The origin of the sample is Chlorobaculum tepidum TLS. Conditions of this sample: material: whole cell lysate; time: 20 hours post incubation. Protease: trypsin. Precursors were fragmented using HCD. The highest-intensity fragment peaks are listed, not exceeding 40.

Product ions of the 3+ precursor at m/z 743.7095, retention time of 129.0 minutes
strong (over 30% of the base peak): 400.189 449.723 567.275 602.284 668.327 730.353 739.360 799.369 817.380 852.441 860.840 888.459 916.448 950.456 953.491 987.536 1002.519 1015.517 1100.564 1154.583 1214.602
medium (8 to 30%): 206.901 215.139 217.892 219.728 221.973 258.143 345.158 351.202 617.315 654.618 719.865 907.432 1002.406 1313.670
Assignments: b9 (916.45), b8-H2O (799.37), y9 (953.49), b8 (817.38), b10 (1015.52), b8-H2O++ (400.19), y7 (739.36), y6 (668.33), y11 (1214.60), y5 (567.28), b7 (730.35), y10 (1100.56), b9-H2O++ (449.72), y8 (852.44), b6 (602.28), y12 (1313.67), y3 (351.20), int(TL) (215.14)
Top candidate: RETASGQSVVNFTLATSEGFK
ID confidence: high, 99%
Elemental formula: C96H153N27O34
Calculated mass: 2228.1073 Da
Mass error: -0.3 ppm
Matched intensity: 67%
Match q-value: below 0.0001
From protein: Single-stranded DNA-binding protein 1 (ssb1, Q8KB47)
Residues: 21-41
Protein's organism: Chlorobaculum tepidum
Observed mass: 2228.107 Da
Stretches of unproven order: R1-G6, S17-E18, G19-K21